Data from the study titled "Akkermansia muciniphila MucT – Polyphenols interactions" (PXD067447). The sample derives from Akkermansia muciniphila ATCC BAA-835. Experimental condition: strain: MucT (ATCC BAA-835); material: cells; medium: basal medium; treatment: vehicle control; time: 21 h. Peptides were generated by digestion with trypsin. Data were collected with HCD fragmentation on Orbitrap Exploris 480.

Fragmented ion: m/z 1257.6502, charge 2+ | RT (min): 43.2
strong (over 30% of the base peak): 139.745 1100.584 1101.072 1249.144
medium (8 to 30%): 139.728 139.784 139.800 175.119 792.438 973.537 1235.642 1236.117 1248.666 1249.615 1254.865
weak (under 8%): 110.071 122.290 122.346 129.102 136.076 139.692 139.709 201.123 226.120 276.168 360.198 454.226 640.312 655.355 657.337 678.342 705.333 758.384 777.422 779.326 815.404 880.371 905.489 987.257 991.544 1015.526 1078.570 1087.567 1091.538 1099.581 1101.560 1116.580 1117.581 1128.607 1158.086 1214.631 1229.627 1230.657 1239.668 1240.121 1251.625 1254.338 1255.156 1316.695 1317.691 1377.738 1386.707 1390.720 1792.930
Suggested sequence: AQDGYGLPEWIRISIGTPAENAR (90%)
Modifications: none
Chemical formula: C111H172N32O35
Monoisotopic mass: 2513.2663 Da
Precursor mass error: +7.8 ppm
Backbone bonds with an ion: 11 of 22
Neutral mass: 2513.286 Da
Peaks accounted for: 136.076 is imm(Y), 175.119 is y1+, 360.198 is y3+, 640.312 is y6-NH3+, 657.337 is y6+, 705.333 is b7+, 758.384 is y7+, 792.438 is y14++, 815.404 is y8+, 905.489 is y16++, 1015.526 is y10+, 1100.584 is y20++, 1128.607 is y11+, 1158.086 is y21++, 1248.666 is parent-H2O++, 1249.144 is parent-NH3++, 1386.707 is b12+, 1792.930 is y16-NH3+